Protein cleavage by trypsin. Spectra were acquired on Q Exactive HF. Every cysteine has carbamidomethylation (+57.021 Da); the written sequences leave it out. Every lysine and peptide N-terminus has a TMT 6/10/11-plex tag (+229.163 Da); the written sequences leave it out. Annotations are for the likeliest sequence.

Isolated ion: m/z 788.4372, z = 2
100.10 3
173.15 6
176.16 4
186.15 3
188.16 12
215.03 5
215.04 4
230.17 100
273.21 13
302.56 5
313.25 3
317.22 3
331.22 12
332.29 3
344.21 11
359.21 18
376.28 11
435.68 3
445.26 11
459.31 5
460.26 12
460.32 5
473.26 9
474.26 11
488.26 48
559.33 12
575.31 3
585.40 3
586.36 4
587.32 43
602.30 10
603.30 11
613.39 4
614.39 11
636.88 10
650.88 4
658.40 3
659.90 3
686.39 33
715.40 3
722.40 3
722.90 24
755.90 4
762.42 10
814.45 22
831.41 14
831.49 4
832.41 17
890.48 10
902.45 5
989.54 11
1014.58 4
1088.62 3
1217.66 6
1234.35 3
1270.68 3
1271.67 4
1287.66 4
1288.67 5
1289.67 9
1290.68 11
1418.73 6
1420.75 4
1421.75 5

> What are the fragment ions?
762.42 -> y4 | 890.48 -> y5 | 989.54 -> y6 | 1088.62 -> y7 | 1217.66 -> y8 | 359.21 -> b1 | 488.26 -> b2 | 587.32 -> b3 | 686.39 -> b4 | 814.45 -> b5 | 586.36 -> b6^2 | 650.88 -> b7^2 | 331.22 -> a1 | 460.26 -> a2 | 559.33 -> a3 | 658.40 -> a4 | 230.17 -> intact tag

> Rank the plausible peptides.
EEVVQKEQE, very high, 99%